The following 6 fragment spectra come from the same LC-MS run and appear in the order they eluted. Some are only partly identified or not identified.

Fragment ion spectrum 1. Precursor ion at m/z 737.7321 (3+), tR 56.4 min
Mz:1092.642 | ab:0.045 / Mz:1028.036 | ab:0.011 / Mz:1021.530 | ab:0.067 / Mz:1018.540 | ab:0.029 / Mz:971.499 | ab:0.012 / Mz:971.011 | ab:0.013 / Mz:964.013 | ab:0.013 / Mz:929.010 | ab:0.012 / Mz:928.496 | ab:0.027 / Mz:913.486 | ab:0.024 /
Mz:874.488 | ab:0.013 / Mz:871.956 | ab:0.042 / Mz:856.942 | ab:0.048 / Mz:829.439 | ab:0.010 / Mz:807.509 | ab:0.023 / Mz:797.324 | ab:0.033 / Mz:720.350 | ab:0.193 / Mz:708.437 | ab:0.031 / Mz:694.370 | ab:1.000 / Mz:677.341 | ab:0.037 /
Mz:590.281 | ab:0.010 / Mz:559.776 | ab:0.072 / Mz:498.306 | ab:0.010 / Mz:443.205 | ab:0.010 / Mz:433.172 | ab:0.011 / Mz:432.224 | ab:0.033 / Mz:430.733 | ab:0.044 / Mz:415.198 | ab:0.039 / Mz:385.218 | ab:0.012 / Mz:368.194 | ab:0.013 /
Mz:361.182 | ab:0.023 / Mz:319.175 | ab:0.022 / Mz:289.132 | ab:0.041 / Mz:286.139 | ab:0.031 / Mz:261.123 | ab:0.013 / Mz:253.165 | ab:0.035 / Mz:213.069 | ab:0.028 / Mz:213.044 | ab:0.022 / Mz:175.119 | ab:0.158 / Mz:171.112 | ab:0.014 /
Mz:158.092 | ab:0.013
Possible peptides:
#1 IRDIPIVIGDEEIRTEGER via the M+1 peak - firm, 99%
Share of listed intensity explained: 27%
What each peak is: y1 +R (175.12) | y3 +GE (361.18) | y7^2 (430.73) | y9^2 +EE (559.78) | y15^2 (856.94) | y16^2 +I (913.49) | y17^2 +D (971.01) | b3 +IRD (385.22) | b4 +I (498.31) | b6 +PI (708.44) | b7 +V (807.51) | b10 +IGD (1092.64) | b18^2 (1018.54) | y1-17 (158.09) | y8-18 (971.50) | b2-17 (253.17) | b3-17 (368.19) | IGD internal (286.14)

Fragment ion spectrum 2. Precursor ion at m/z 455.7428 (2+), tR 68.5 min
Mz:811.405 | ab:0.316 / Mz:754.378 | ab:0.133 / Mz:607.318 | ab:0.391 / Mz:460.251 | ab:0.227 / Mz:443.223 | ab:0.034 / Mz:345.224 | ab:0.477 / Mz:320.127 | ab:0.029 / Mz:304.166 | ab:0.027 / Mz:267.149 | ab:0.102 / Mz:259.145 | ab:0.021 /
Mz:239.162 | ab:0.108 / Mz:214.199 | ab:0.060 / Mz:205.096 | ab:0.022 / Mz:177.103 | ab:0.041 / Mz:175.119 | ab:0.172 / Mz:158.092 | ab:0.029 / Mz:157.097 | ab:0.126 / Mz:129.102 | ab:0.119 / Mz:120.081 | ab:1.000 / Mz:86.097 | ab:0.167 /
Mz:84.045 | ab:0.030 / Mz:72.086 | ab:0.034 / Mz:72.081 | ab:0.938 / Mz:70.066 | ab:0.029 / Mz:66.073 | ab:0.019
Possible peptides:
#1 VGFMK(+43.01)TGK - speculative, 30%
#2 something else - fair, 70%
What each peak is: y5 (607.32) | y6 +F (754.38) | y7 +G (811.41) | b2 +VG (157.10) | b3 +F (304.17) | a2 (129.10) | GF-28 internal (177.10) | GF internal (205.10) | imm(V) (72.08) | imm(F) (120.08)

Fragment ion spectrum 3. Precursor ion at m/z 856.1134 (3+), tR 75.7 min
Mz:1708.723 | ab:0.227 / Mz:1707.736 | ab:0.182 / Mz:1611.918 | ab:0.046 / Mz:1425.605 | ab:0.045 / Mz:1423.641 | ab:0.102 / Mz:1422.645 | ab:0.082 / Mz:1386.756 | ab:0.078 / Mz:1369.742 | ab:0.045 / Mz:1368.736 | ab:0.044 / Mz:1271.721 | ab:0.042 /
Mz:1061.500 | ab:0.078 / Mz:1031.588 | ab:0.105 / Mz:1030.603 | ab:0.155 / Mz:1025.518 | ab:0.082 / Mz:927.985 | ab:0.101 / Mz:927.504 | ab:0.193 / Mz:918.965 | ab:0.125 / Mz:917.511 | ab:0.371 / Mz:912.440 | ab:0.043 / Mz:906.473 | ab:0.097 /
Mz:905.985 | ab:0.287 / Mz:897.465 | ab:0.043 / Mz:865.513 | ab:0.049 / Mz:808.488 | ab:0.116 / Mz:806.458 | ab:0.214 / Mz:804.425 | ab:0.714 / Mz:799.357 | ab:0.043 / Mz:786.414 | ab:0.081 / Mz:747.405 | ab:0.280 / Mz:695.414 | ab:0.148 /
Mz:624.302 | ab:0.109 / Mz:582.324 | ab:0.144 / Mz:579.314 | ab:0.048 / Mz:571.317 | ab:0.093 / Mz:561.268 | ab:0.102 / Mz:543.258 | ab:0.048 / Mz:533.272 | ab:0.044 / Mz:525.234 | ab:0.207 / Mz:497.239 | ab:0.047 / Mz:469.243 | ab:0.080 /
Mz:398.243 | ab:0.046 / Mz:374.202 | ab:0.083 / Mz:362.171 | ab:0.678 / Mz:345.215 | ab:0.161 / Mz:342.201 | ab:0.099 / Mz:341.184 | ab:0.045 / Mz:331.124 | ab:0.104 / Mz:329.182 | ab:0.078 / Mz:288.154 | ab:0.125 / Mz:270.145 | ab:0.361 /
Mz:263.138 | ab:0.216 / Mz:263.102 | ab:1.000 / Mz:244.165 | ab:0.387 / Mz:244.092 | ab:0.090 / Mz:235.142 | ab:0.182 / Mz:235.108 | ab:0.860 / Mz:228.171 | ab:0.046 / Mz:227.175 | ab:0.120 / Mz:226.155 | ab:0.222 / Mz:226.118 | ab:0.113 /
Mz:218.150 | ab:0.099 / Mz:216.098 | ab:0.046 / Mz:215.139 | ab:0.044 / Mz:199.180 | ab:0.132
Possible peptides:
#1 DFVYVSQDPKDQLLLGPAYATPK via the M+1 peak - firm, 98%
Share of listed intensity explained: 74%
What each peak is: y2 +PK (244.17) | y3 +T (345.22) | y5 +YA (579.31) | y7 +PA (747.41) | y7^2 (374.20) | y8 +G (804.43) | y9 +L (917.51) | y10 +L (1030.60) | y12 +QL (1271.72) | y13 +D (1386.76) | y15 +PK (1611.92) | y15^2 (806.46) | b2 +DF (263.10) | b3 +V (362.17) | b4 +Y (525.23) | b5 +V (624.30) | b12 (1422.65) | y2-18 (226.16) | y4-18 (398.24) | y8-18 (786.41) | y13-18 (1368.74) | y13-17 (1369.74) | a2 (235.11) | a4 (497.24) | LL-28 internal (199.18) | SQ internal (216.10) | GPA internal (226.12) | LL internal (227.18) | VY-28 internal (235.14) | QD internal (244.09) | VY internal (263.14) | ATP internal (270.15) | SQD internal (331.12) | DPK internal (341.18) | QDPK internal (469.24) | PKDQL internal (582.32) | b12+i (1423.64)

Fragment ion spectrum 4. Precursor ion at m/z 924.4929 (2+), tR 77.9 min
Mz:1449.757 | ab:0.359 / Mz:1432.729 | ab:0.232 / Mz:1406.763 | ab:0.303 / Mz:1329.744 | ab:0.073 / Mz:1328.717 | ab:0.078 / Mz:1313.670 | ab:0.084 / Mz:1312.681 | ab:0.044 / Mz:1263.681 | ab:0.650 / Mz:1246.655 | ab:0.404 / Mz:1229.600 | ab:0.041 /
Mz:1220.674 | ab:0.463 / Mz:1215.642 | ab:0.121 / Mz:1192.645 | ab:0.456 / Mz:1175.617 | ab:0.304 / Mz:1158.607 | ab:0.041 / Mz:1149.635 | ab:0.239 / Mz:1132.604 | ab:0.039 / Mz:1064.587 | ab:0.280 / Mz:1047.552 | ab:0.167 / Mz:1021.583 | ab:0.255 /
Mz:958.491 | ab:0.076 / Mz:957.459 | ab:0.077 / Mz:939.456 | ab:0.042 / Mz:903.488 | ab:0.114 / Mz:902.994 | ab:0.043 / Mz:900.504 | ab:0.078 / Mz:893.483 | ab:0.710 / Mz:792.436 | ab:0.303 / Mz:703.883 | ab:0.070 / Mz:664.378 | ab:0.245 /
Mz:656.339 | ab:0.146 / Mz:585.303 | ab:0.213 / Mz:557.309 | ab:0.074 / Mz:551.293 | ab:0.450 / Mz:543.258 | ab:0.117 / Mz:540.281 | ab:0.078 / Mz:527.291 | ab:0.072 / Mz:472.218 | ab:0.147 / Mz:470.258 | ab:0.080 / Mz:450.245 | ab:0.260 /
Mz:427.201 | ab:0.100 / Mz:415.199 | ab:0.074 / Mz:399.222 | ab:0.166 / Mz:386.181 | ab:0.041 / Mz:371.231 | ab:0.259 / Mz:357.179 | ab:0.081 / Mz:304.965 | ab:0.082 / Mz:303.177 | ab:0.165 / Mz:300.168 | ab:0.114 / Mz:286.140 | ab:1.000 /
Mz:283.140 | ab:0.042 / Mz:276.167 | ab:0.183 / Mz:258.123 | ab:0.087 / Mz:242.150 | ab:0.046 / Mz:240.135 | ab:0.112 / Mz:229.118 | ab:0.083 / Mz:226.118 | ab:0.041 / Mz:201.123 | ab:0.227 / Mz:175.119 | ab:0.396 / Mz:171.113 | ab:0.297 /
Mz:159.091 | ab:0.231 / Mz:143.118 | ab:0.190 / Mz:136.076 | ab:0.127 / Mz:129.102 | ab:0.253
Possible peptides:
#1 GLDIWAQK(+43.01)TQLTFQR - good, 90%
Share of listed intensity explained: 69%; Species: Dreissena polymorpha
What each peak is: y1 +R (175.12) | y2 +Q (303.18) | y3 +F (450.25) | y4 +T (551.29) | y5 +L (664.38) | y6 +Q (792.44) | y7 +T (893.48) | y8 +K(+43.01) (1064.59) | y9 +Q (1192.65) | y10 +A (1263.68) | y11 +W (1449.76) | b2 +GL (171.11) | b3 +D (286.14) | b4 +I (399.22) | b5 +W (585.30) | b6 +A (656.34) | y8-17 (1047.55) | y9-17 (1175.62) | y10-17 (1246.66) | y11-17 (1432.73) | a2 (143.12) | a4 (371.23) | a5 (557.31) | LD-28 internal (201.12) | LD internal (229.12) | QL internal (242.15) | WA internal (258.12) | IW internal (300.17) | WAQ internal (386.18) | DIW internal (415.20) | imm(W) (159.09)

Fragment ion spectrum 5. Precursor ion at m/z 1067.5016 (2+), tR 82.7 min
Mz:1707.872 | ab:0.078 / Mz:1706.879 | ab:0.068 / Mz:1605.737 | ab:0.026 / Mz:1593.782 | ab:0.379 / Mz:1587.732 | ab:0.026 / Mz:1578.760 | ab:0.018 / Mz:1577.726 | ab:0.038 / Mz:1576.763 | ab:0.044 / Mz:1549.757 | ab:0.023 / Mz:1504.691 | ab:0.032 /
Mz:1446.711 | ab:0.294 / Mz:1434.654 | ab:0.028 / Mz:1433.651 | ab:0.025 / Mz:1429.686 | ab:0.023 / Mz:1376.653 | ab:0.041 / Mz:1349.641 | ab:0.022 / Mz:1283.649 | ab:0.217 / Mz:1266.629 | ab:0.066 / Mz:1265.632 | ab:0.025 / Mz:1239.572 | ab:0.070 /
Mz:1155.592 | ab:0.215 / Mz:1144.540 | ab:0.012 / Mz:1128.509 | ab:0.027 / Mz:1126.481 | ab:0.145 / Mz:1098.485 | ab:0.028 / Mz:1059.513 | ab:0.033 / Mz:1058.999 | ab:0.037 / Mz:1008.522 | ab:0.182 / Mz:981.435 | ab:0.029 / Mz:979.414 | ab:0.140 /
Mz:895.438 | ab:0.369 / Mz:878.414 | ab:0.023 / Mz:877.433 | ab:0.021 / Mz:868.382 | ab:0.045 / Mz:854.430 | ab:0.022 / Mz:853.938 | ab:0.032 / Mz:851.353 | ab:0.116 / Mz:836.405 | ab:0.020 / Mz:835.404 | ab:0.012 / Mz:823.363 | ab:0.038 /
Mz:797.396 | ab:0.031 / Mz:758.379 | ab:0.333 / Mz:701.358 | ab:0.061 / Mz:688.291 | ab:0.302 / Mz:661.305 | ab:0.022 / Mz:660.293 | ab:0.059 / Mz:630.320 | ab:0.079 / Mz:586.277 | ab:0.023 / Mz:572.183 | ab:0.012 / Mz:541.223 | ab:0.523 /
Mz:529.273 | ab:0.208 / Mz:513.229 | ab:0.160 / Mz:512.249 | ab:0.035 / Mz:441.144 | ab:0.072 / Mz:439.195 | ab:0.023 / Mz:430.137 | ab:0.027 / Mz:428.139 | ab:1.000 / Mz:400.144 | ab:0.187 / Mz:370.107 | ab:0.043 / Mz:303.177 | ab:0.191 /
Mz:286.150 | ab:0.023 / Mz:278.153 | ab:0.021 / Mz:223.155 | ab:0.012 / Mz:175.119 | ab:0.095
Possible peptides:
#1 C(+39.99)FHIFYQFLHGATPEQR - fair, 70%
#2 something else - speculative, 30%
What each peak is: y1 +R (175.12) | y2 +Q (303.18) | y4 +PE (529.27) | y5 +T (630.32) | y6 +A (701.36) | y7 +G (758.38) | y8 +H (895.44) | y9 +L (1008.52) | y10 +F (1155.59) | y11 +Q (1283.65) | y12 +Y (1446.71) | y13 +F (1593.78) | y13^2 (797.40) | y14 +I (1706.88) | y14^2 (853.94) | b3 +C(+39.99)FH (428.14) | b4 +I (541.22) | b5 +F (688.29) | b6 +Y (851.35) | b7 +Q (979.41) | b8 +F (1126.48) | b9 +L (1239.57) | b11 +HG (1433.65) | b12 +A (1504.69) | b13 +T (1605.74) | y2-17 (286.15) | y4-17 (512.25) | y8-18 (877.43) | y8-17 (878.41) | y11-18 (1265.63) | y11-17 (1266.63) | y12-17 (1429.69) | y13-17 (1576.76) | b13-18 (1587.73) | a3 (400.14) | a4 (513.23) | a5 (660.29) | a6 (823.36) | a8 (1098.49) | a13 (1577.73) | FYQ internal (439.20) | b11+i (1434.65) | y14+i (1707.87)

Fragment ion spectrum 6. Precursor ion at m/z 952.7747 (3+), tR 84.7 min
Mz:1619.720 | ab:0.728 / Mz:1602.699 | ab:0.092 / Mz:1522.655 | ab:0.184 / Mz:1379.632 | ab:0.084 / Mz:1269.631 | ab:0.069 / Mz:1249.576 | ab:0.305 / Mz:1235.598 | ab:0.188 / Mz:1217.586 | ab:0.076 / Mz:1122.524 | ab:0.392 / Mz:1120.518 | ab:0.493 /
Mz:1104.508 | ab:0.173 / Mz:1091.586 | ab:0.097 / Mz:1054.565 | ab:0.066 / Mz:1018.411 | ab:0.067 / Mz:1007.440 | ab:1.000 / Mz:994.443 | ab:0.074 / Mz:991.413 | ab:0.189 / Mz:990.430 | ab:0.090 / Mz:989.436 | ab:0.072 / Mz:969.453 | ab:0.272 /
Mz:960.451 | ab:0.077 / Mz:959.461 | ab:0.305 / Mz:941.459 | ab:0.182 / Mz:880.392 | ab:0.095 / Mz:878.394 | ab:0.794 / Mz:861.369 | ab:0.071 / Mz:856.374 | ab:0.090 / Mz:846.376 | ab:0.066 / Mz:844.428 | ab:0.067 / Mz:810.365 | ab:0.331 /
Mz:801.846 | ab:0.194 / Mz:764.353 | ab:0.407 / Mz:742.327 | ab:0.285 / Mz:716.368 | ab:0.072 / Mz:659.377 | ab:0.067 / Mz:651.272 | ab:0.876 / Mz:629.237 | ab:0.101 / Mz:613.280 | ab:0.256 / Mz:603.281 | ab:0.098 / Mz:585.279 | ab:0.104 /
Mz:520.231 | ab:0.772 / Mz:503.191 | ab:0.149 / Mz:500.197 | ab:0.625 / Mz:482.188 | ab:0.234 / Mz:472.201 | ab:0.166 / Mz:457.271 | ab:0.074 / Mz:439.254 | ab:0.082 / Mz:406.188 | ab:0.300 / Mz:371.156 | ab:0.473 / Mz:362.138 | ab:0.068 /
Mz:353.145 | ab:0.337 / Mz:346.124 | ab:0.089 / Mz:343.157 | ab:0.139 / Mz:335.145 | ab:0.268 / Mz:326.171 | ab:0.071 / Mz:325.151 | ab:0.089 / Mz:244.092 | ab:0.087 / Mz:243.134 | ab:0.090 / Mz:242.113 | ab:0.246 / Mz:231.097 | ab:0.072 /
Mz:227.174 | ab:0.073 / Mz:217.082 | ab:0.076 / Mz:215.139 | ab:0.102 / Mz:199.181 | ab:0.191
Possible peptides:
#1 LLTEMQGADYIPGSEEIENLMNAC(+57.02)R via the M+2 peak - firm, 99%
Share of listed intensity explained: 77%
What each peak is: y2 +C(+57.02)R (335.15) | y3 +A (406.19) | y4 +N (520.23) | y5 +M (651.27) | y6 +L (764.35) | y7 +N (878.39) | y8 +E (1007.44) | y9 +I (1120.52) | y10 +E (1249.58) | y13 +GSE (1522.66) | y14 +P (1619.72) | y14^2 (810.37) | b2 +LL (227.17) | b4 +TE (457.27) | b6 +MQ (716.37) | b8 +GA (844.43) | b9 +D (959.46) | b10 +Y (1122.52) | b11 +I (1235.60) | y7-17 (861.37) | y8-18 (989.44) | y8-17 (990.43) | y14-17 (1602.70) | y14-17^2 (801.85) | b4-18 (439.25) | b10-18 (1104.51) | b11-18 (1217.59) | a2 (199.18) | LT internal (215.14) | SE internal (217.08) | TE internal (231.10) | PGS internal (242.11) | EI internal (243.13) | EN internal (244.09) | SEE internal (346.12) | TEM internal (362.14) | PGSE internal (371.16) | PGSEE internal (500.20) | PGSEEI internal (613.28)

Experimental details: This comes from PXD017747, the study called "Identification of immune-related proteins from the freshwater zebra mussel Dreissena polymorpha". The sample is from Dreissena polymorpha. Proteolysis was carried out with trypsin. What were the spectra measured on? Q Exactive HF.